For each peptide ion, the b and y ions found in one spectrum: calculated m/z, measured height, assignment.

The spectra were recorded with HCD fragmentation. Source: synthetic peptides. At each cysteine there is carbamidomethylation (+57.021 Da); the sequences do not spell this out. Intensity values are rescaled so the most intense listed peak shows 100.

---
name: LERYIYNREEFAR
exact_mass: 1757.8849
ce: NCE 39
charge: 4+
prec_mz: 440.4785
mz: [175.119,200.121,243.134,246.156,281.653,393.224,399.235,404.209,461.230,505.253,506.260,522.267,542.762,549.274,562.298,599.304,651.310,675.382,680.836]
intensity: [60,3,5,16,1,30,43,11,43,2,34,24,100,94,34,21,22,4,26]
ann: ["y1","b3^2+","b2","y2","b4^2+","y3","b3","y6^2+","y7^2+","b11^3+","y11^3+","y4","y8^2+","y12^3+","b4","y9^2+","y5","b5","y10^2+"]

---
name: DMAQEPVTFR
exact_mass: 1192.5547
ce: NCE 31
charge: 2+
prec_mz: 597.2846
mz: [175.119,247.075,310.182,318.112,322.187,423.235,446.170,522.303,575.213,619.356,748.399,876.457,947.495]
intensity: [7,41,8,13,5,8,3,3,6,100,48,31,34]
ann: ["y1","b2","y5^2+","b3","y2","y3","b4","y4","b5","y5","y6","y7","y8"]

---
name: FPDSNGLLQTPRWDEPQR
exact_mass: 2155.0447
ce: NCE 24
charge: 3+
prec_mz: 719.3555
mz: [713.365,798.418,855.440,898.956,956.469]
intensity: [100,50,25,50,100]
ann: ["y11^2+","y13^2+","y14^2+","y15^2+","y16^2+"]

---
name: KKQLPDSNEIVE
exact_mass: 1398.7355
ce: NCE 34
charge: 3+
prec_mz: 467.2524
mz: [129.102,148.060,247.129,257.197,385.256,456.251,489.255,498.340,520.772,577.314,626.848,710.420,797.452,911.495,1040.537,1153.621]
intensity: [18,100,24,2,2,10,1,11,48,8,2,3,1,3,12,2]
ann: ["b2^2+","y1","y2","b2","b3","b8^2+","y4","b4","b9^2+","b10^2+","b11^2+","b6","b7","b8","b9","b10"]

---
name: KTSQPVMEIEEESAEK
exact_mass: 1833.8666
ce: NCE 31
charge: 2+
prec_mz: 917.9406
mz: [147.113,230.150,276.155,317.182,347.193,434.225,445.241,542.293,563.267,572.289,636.811,641.362,692.310,695.824,701.332,772.402,821.352,901.445,934.436,1014.529,1063.479,1143.571,1194.519,1272.614,1293.588,1390.641,1401.657,1518.699,1559.726,1605.731,1706.779]
intensity: [19,12,16,4,13,27,19,2,14,2,2,13,16,11,2,11,20,10,19,10,21,13,33,7,9,100,7,2,2,10,5]
ann: ["y1","b2","y2","b3","y3","y4","b4","b5","y5","b10^2+","b11^2+","b6","y6","y12^2+","b12^2+","b7","y7","b8","y8","b9","y9","b10","y10","b11","y11","y12","b12","y13","b14","y14","y15"]

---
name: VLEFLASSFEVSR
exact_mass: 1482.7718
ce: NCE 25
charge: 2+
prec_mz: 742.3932
mz: [175.119,213.160,262.151,342.202,361.219,489.271,490.262,498.261,571.796,602.355,636.317,637.330,673.392,692.859,724.362,760.424,811.394,847.456,882.432,995.516,1123.567,1142.584,1222.635,1271.627,1384.711]
intensity: [2,40,12,33,8,27,9,4,2,19,5,16,15,3,29,4,73,1,100,41,2,33,2,29,1]
ann: ["y1","b2","y2","b3","y3","b4","y4","y9^2+","y10^2+","b5","y11^2+","y5","b6","y12^2+","y6","b7","y7","b8","y8","y9","b10","y10","b11","y11","y12"]

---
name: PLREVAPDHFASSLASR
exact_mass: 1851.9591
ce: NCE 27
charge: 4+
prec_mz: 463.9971
mz: [167.098,175.119,211.144,223.640,248.648,262.151,267.156,298.182,333.188,333.700,339.182,367.245,388.205,396.532,411.884,419.725,439.740,440.895,446.272,469.905,488.254,496.288,508.270,533.304,545.767,548.281,581.804,585.976,594.294,595.356,617.322,620.336,629.812,660.838,666.393,691.373,704.354,760.896,838.442,878.473,1015.532]
intensity: [4,10,2,8,9,24,3,17,100,24,25,2,27,3,25,2,15,9,25,2,15,4,71,22,2,7,19,28,37,13,30,52,13,22,17,49,27,2,14,19,2]
ann: ["y3^2+","y1","b2","y4^2+","b4^2+","y2","y5^2+","b5^2+","y3","b6^2+","b9^3+","b3","b10^3+","y11^3+","b11^3+","y8^2+","b8^2+","b12^3+","y4","b13^3+","y9^2+","b4","b9^2+","y5","y10^2+","y15^3+","b10^2+","y16^3+","y11^2+","b5","b11^2+","y6","y12^2+","b12^2+","b6","y7","b13^2+","b14^2+","y8","b8","b9"]